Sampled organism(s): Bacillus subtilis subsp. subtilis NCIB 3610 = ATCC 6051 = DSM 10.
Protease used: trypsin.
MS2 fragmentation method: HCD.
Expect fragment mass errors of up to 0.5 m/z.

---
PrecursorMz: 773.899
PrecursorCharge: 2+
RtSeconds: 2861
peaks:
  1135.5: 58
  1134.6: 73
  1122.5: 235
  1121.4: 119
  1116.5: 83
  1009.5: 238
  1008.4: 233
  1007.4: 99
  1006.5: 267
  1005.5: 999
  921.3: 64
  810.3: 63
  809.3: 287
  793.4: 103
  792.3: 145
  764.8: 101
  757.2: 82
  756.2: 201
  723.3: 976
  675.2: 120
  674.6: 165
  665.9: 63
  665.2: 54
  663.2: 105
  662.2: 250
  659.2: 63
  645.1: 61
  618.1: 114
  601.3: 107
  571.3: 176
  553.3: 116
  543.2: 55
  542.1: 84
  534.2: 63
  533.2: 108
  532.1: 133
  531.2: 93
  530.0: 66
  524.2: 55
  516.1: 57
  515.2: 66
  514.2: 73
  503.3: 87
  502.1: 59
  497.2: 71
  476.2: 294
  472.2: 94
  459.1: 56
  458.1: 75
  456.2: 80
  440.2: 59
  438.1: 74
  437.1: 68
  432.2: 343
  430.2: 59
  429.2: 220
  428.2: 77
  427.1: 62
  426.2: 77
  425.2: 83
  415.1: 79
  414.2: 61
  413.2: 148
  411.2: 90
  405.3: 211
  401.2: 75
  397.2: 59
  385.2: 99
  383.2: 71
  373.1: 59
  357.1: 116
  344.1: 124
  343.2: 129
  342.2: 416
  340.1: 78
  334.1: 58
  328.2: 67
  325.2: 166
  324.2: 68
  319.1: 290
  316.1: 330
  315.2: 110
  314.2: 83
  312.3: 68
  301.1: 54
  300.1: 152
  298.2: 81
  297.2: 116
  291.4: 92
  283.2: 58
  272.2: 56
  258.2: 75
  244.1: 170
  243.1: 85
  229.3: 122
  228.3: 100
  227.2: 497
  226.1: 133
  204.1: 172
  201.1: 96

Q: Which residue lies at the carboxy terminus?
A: Lysine, K.

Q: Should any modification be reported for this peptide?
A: The answer is no.

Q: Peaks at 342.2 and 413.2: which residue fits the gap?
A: gap=71.0; residue=alanine (A); residue mass=71.0

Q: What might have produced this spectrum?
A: LIDAEPVFWANSGK
How sure: 99%

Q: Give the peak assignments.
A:
204.1 y2
476.2 y5
662.2 y6
809.3 y7
1005.5 y9
503.3 y9 2+
1134.6 y10
227.2 b2
342.2 b3
413.2 b4
792.3 y7-NH3
1116.5 y10-H2O
324.2 b3-H2O
524.2 b5-H2O
314.2 a3
385.2 a4
514.2 a5
405.3 y4 or y7 2+
764.8 p-H2O 2+
663.2 y6 isotope
810.3 y7 isotope
1006.5 y9 isotope
1135.5 y10 isotope

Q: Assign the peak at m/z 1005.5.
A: Ion y9 is the peak at m/z 1005.5: the last 9 residues (PVFWANSGK), charge 1+.

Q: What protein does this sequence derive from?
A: Probable D-serine dehydratase (dsdA, P54555), residues 20 to 33.